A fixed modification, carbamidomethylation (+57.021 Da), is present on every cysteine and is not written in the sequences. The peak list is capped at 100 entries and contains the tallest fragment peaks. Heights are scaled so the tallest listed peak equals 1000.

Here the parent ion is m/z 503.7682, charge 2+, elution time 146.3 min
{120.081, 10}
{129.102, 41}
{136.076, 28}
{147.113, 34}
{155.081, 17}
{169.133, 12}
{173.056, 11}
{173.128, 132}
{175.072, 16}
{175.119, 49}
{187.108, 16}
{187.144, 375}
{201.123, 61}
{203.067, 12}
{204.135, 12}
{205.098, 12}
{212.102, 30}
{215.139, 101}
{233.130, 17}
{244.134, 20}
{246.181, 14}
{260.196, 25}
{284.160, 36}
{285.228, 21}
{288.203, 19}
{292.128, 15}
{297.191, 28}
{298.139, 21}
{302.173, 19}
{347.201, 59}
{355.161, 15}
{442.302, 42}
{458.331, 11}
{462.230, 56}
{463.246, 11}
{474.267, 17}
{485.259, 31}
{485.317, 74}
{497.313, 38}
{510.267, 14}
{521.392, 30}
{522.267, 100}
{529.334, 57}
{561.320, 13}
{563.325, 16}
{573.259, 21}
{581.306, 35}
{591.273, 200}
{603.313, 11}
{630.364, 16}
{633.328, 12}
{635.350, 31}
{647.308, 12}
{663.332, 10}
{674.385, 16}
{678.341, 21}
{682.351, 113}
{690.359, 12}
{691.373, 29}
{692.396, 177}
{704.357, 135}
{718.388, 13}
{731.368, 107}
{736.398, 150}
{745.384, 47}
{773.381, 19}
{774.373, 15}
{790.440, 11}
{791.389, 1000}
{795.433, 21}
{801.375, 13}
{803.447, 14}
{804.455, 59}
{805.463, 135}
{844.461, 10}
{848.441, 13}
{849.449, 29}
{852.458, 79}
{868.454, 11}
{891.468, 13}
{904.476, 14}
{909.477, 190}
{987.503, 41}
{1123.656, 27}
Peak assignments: 136.076 = immonium Y, 155.081 = b2, 175.119 = y1, 212.102 = b3, 510.267 = y4, 581.306 = y5, 682.351 = y6, 795.433 = y7, 852.458 = y8, 891.468 = y9-H2O, 909.477 = y9
ID: PGGLTATAYR
P(correct): 90%
Chemical formula: C44H71N13O14
Theoretical neutral mass: 1005.5243 Da
Share of listed intensity explained: 13%
Backbone bonds with an ion: 7 of 9
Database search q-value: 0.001
From protein: Large ribosomal subunit protein uL13 (rplM, A0A0V8RY66)
Probable co-eluting peptide: TLSIEDATR (2+), giving 215.139 = b2, 302.173 = b3, 347.201 = y3, 462.230 = y4, 591.273 = y5, 704.357 = y6, 791.389 = y7, 904.476 = y8

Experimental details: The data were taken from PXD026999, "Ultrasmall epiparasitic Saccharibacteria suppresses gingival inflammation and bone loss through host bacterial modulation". Organism of origin: Schaalia odontolytica. The study asks how association with the ultrasmall epibiont Saccharibacteria (TM7) changes its host bacterium Schaalia odontolytica XH001 and its ability to induce periodontal inflammation. Cell wall proteomes of XH001 cultures with and without the TM7 epibiont (5 biological replicates each) were compared by nanoLC-MS/MS. The sample: material: cell wall; medium: brain heart infusion (BHI) broth; time: 24 h growth; extract: mutanolysin-released cell wall proteins. The protease used was trypsin. The mass spectrometer was Orbitrap Fusion.